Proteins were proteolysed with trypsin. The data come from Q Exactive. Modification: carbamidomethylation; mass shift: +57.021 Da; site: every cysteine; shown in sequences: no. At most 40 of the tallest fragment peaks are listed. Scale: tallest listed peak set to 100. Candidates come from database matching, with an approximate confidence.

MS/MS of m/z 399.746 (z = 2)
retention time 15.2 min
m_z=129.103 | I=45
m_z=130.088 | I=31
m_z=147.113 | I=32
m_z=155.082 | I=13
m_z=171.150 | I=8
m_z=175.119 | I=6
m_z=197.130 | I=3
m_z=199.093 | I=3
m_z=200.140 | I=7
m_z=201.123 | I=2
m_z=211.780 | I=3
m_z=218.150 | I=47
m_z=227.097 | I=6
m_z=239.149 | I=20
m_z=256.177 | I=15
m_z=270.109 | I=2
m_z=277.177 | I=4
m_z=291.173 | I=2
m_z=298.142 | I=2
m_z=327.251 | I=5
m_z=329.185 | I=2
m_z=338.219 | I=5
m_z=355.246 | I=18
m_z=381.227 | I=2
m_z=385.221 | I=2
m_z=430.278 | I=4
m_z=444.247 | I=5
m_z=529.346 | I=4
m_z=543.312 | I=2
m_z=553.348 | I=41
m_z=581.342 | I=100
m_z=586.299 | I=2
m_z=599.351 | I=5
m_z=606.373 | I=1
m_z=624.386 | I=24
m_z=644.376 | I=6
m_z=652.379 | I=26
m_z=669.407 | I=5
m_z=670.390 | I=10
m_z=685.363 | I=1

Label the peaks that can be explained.
129.103	y1-H2O
130.088	y1-NH3
147.113	y1
197.130	internal-VP
200.140	y2-H2O
201.123	y2-NH3
218.150	y2
239.149	b2-NH3
256.177	b2
291.173	b5 2+
298.142	internal-PEA
327.251	a3
329.185	y3-H2O
338.219	b3-NH3
355.246	b3
444.247	y4
543.312	y5
553.348	a5
581.342	b5
624.386	a6
652.379	b6

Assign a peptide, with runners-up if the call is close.
VRVPEAK, probability 0.98